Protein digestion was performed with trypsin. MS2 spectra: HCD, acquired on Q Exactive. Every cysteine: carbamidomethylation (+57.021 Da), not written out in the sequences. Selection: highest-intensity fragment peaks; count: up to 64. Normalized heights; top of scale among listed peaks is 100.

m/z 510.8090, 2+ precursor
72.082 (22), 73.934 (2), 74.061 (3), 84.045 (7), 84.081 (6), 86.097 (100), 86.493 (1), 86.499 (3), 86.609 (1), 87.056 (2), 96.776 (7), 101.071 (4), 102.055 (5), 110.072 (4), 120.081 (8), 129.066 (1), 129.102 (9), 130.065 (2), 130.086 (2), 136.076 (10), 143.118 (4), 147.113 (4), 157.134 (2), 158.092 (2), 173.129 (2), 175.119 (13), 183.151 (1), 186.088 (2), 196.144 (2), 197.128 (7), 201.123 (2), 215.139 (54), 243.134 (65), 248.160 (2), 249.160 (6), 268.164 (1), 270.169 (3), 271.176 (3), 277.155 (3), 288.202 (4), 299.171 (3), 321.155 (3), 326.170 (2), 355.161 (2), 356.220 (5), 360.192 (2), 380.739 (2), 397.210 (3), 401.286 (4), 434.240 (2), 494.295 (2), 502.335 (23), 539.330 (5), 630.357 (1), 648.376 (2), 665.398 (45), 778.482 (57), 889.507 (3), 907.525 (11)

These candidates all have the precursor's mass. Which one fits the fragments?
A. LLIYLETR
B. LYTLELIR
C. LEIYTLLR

It's C: LEIYTLLR.

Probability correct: 0.99
Ion assignments:
86.097	imm. L/I
243.134	b2
778.482	y6
215.139	a2
665.398	y5
502.335	y4
175.119	y1
907.525	y7
136.076	imm. Y
84.045	imm. E-H2O
249.160	internal IY-CO
102.055	imm. E
356.220	b3
288.202	y2
401.286	y3
74.061	imm. T
271.176	y2-NH3
277.155	internal IY
889.507	y7-H2O
158.092	y1-NH3
648.376	y5-NH3
380.739	y6-H2O^2